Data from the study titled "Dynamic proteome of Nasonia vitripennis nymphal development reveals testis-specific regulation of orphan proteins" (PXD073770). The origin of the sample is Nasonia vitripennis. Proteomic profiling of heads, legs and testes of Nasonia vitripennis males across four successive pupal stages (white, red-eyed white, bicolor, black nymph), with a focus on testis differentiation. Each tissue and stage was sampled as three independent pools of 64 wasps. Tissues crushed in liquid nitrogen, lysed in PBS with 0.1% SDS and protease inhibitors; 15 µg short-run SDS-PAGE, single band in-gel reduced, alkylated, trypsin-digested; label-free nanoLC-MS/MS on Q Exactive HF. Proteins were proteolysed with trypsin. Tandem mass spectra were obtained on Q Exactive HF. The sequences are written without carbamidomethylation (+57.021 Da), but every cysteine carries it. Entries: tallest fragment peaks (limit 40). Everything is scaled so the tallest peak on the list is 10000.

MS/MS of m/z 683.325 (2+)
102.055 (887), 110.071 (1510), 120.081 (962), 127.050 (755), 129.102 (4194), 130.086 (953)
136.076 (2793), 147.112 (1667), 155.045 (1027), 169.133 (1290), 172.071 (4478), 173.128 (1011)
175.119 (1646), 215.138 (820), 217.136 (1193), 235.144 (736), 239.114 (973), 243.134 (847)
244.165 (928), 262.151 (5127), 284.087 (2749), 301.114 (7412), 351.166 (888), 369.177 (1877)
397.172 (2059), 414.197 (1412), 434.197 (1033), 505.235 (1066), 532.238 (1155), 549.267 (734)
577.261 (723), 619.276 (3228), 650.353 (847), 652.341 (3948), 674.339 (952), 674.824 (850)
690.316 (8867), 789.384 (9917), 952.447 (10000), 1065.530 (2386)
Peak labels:
  175.12 y1 +R
  262.15 y2 +S
  434.20 y4 +GD
  505.24 y5 +A
  619.28 y6 +N
  690.32 y7 +A
  789.38 y8 +V
  952.45 y9 +Y
  1065.53 y10 +L
  172.07 b2 +GN
  301.11 b3 +E
  414.20 b4 +L
  577.26 b5 +Y
  155.05 b2-NH3
  284.09 b3-NH3
  397.17 b4-NH3
  549.27 a5
  215.14 int(EL-CO)
  243.13 int(EL)
  102.06 immonium E
  136.08 immonium Y
Candidates, best first:
  GNELYVANAGDSR (99%)
Elemental formula: C56H88N18O22
Calculated mass: 1364.6321 Da
Cleavages seen: 10 of 12
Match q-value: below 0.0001
Observed mass: 1364.635 Da
Order not fixed by the main ion series: G1-N2, G10-D11